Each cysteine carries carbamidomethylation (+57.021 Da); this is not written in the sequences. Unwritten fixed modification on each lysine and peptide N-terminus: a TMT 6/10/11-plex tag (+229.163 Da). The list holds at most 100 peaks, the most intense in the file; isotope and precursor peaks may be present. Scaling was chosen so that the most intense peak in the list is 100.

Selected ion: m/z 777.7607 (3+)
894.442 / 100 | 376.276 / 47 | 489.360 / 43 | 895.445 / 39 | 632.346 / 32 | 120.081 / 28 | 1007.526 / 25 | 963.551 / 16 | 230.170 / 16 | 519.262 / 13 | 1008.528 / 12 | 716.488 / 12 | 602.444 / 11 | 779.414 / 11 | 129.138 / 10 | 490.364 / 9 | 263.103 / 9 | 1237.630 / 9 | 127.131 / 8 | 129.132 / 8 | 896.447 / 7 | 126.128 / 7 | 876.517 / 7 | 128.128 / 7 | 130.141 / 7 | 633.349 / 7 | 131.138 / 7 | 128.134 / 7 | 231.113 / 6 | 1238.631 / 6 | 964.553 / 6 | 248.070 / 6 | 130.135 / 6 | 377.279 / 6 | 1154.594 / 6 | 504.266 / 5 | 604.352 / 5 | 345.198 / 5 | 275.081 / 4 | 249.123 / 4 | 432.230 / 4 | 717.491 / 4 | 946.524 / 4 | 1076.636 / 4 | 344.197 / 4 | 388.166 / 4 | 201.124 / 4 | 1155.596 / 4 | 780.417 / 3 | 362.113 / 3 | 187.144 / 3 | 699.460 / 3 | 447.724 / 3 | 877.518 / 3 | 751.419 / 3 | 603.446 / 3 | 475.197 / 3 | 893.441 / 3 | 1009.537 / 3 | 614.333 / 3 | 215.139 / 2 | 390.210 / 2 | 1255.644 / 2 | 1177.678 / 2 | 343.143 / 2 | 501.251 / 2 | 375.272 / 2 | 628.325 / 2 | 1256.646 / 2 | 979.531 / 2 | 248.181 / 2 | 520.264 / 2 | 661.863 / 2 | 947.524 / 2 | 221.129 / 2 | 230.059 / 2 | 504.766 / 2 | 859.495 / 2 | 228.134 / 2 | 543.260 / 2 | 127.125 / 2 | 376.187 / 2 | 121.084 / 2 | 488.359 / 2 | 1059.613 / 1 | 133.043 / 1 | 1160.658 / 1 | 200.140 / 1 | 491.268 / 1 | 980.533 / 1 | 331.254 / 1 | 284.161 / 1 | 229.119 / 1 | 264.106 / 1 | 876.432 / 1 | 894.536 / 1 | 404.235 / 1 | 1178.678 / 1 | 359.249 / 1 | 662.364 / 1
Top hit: DSSLFDIFTLSCNLLK, secure, 99%
Mods: only the fixed ones | Theoretical neutral mass: 2330.2598 Da | Mass error: +0.2 ppm | Cleavages seen: 15 of 15 | Organism: Homo sapiens | Neutral mass: 2330.260 Da | Order taken from the database: none
Annotation: 376.276 y1 | 489.360 y2 | 602.444 y3 | 716.488 y4 | 876.517 y5 | 963.551 y6 | 1076.636 y7 | 1177.678 y8 | 345.198 b1 | 432.230 b2 | 519.262 b3 | 632.346 b4 | 779.414 b5 | 894.442 b6 | 1007.526 b7 | 1154.594 b8 | 1255.644 b9 | 359.249 y1-NH3 | 699.460 y4-NH3 | 859.495 y5-NH3 | 946.524 y6-NH3 | 1059.613 y7-NH3 | 1160.658 y8-NH3 | 501.251 b3-H2O | 614.333 b4-H2O | 876.432 b6-H2O | 1237.630 b9-H2O | 404.235 a2 | 491.268 a3 | 604.352 a4 | 751.419 a5 | 979.531 a7 | 187.144 int(TL-CO) | 200.140 int(NL-CO) | 201.124 int(SL) | 215.139 int(TL) | 221.129 int(FT-CO) | 228.134 int(NL) | 229.119 int(DI) | 230.059 int(SC-H2O) | 231.113 int(FT-H2O) | 248.070 int(SC) | 249.123 int(FT) | 263.103 int(FD) | 275.081 int(CN) | 362.113 int(SCN) | 376.187 int(LFD) | 388.166 int(CNL) | 475.197 int(LSCN) | 120.081 imm. F | 133.043 imm. C(cam) | 230.170 intact tag | 126.128 reporter ion | 127.125 reporter ion | 127.131 reporter ion | 128.128 reporter ion | 128.134 reporter ion | 129.132 reporter ion | 129.138 reporter ion | 130.135 reporter ion | 130.141 reporter ion | 131.138 reporter ion | 121.084 imm. F M+1 | 264.106 int(FD) M+1 | 377.279 y1 M+1 | 490.364 y2 M+1 | 520.264 b3 M+1 | 603.446 y3 M+1 | 633.349 b4 M+1 | 717.491 y4 M+1 | 780.417 b5 M+1 | 877.518 y5 M+1 | 895.445 b6 M+1 | 896.447 b6 M+2 | 947.524 y6-NH3 M+1 | 964.553 y6 M+1 | 980.533 a7 M+1 | 1008.528 b7 M+1 | 1009.537 b7 M+2 | 1155.596 b8 M+1 | 1178.678 y8 M+1 | 1238.631 b9-H2O M+1 | 1256.646 b9 M+1

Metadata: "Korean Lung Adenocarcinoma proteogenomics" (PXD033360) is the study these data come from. The specimen is from Homo sapiens. Proteins were cut into peptides with trypsin. Spectra were acquired by HCD fragmentation; the instrument was Q Exactive.